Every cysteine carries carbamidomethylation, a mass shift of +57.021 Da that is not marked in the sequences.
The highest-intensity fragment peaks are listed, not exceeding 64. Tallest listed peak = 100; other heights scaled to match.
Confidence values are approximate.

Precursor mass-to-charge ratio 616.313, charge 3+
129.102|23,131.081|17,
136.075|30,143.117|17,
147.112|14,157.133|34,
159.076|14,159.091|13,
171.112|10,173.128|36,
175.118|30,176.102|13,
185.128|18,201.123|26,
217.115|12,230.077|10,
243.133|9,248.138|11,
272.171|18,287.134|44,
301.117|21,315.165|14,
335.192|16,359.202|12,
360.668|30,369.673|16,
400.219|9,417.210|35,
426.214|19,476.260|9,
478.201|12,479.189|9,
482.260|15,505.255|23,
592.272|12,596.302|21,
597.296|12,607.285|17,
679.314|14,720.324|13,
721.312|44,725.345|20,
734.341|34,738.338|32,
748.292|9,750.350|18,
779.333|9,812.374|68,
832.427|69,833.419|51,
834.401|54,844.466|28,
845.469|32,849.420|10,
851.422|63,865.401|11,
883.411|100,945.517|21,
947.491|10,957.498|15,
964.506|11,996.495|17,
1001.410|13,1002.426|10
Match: QETHLELIASENFTSK
Chance of being right: 99%
Formula: C80H127N21O29
Share of listed intensity explained: 55%
Backbone bonds with an ion: 9 of 15
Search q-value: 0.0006
Observed mass: 1845.917 Da
Order not shown by the fragments: Q1-E6, T14-S15
Labelled peaks:
129.10 y1-H2O
131.08 int(AS-CO)
147.11 y1
157.13 int(IA-CO)
159.08 int(AS)
185.13 int(IA)
217.12 y2-NH3
243.13 int(LE)
335.19 y3
360.67 b6-H2O²⁺
369.67 b6²⁺
417.21 b7-H2O²⁺
426.21 b7²⁺
478.20 b4-H2O
479.19 b4-NH3
482.26 y4
592.27 b5-NH3
596.30 y5
720.32 b6-H2O
721.31 b6-NH3
725.35 y6
738.34 b6
812.37 y7
833.42 b7-H2O
834.40 b7-NH3
851.42 b7
865.40 y8-H2O
883.41 y8
964.51 b8
996.50 y9

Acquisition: Sample conditions: organism: Synechococcus; treatment: cyanophage infection. Digestion enzyme: trypsin. Setup: Q Exactive, HCD.